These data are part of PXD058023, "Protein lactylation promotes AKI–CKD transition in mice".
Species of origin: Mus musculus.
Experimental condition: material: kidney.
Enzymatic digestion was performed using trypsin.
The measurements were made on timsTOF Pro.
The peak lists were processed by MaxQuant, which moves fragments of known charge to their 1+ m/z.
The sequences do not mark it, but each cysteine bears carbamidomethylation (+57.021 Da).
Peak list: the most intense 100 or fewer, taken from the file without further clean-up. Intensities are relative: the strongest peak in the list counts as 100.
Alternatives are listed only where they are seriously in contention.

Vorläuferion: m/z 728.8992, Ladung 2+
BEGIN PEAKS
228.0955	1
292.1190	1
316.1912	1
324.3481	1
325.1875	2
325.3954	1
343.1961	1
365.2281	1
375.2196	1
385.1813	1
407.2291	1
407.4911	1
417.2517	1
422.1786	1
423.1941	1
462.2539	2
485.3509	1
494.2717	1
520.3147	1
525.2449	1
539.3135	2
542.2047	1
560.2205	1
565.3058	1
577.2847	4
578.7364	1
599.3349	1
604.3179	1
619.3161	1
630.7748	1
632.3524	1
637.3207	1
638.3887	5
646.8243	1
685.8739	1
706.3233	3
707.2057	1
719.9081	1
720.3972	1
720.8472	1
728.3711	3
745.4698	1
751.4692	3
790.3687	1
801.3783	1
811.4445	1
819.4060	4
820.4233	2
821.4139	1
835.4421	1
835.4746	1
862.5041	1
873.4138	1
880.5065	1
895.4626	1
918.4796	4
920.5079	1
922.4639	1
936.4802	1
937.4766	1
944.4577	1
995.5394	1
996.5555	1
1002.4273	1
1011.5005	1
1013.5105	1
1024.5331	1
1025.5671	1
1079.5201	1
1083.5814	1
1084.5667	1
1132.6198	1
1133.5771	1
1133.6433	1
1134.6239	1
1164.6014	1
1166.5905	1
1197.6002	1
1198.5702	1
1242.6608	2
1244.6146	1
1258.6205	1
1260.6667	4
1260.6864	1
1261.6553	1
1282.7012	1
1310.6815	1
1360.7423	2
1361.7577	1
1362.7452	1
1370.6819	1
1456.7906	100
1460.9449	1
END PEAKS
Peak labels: [(375.22, "y3"), (462.25, "y4"), (577.28, "y5"), (706.32, "y6"), (819.41, "y7"), (918.48, "y8"), (1132.62, "y9"), (1260.67, "y10"), (325.19, "b3"), (539.31, "b4"), (638.39, "b5"), (751.47, "b6"), (880.51, "b7"), (995.54, "b8"), (1197.60, "b10"), (1310.68, "b11"), (1242.66, "y10-H2O"), (862.50, "b7-H2O"), (720.40, "precursor-NH3++"), (1456.79, "precursor")]
Putative peptide: PVQK(+86.04)VLEDSDLK, 0.90
Chemical formula: C64H109N15O23
Theoretical neutral mass: 1455.7821 Da
Intensity explained: 79%
From protein: Endoplasmic reticulum chaperone BiP (Hspa5, P20029)
Residues: 342-353
Order not fixed by the main ion series: P1-V2